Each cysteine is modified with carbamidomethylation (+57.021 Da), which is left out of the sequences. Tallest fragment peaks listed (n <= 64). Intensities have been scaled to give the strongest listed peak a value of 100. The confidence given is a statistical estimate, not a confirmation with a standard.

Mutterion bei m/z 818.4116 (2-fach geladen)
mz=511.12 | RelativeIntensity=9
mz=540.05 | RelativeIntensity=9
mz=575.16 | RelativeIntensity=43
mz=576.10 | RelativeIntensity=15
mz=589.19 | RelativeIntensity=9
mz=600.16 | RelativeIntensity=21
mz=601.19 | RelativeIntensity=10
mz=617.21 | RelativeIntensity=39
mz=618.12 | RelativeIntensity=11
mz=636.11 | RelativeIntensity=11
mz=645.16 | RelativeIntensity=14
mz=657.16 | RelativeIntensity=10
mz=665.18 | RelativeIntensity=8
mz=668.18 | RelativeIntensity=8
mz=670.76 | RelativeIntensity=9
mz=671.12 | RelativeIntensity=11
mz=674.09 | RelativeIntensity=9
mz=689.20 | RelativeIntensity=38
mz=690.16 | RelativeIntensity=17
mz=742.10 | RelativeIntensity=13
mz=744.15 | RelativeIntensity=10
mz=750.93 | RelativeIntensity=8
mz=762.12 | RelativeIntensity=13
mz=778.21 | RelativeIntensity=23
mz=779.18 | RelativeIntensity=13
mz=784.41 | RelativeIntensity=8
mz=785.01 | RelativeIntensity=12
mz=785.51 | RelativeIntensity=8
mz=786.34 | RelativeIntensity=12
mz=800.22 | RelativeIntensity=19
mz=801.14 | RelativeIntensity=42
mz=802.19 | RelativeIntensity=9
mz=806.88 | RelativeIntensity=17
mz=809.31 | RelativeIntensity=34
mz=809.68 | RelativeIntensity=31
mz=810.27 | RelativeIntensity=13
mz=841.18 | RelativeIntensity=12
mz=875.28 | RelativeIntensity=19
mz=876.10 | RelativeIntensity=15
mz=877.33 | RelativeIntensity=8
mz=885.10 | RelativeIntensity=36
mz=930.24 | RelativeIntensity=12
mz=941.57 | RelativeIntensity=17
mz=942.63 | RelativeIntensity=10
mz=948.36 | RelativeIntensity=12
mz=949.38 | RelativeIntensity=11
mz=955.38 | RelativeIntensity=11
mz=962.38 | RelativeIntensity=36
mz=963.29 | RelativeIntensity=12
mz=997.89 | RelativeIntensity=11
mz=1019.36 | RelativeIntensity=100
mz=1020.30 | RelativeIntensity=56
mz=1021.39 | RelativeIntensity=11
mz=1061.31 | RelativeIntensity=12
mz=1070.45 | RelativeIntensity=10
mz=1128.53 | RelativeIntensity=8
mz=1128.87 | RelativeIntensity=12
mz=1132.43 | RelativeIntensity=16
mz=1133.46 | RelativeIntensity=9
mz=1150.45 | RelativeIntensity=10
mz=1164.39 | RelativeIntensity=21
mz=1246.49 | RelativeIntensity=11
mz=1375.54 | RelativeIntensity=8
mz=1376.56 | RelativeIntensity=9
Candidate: FLENLGSWNPM[+15.9949]LAK (99%)
Molecular formula: C75H114N18O21S | Monoisotopic mass: 1634.8127 Da | Precursor mass error: -2.5 ppm | Cleavages seen: 8 of 13
Annotation:
y5 575.16
y6 689.20
y7 875.28
y8 962.38
y9 1019.36
y10 1132.43
y11 1246.49
y12 1375.54
b5 617.21
b6 674.09
b9 1061.31
b5-NH3 600.16
b6-NH3 657.16
b8-NH3 930.24
a5 589.19
precursor-H2O²⁺ 809.31
y5 iso1 576.10
b5-NH3 iso1 601.19
b5 iso1 618.12
y6 iso1 690.16
y8 iso1 963.29
y9 iso1 1020.30
y10 iso1 1133.46

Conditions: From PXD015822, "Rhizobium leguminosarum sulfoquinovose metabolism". Organism: Rhizobium cf. leguminosarum. Whole-cell lysates in SDS buffer, acetone precipitation, urea/thiourea resuspension, TCEP reduction, chloroacetamide alkylation, overnight trypsin digestion, C18 StageTip cleanup; label-free DDA on LTQ Orbitrap Elite. The sample: material: whole cell lysate; treatment: sulfoquinovose. Digestion was done with trypsin. The peptide ions were fragmented by CID; the mass spectrometer was LTQ Orbitrap Elite. Fragments were measured at unit resolution, so match them within 0.5 m/z.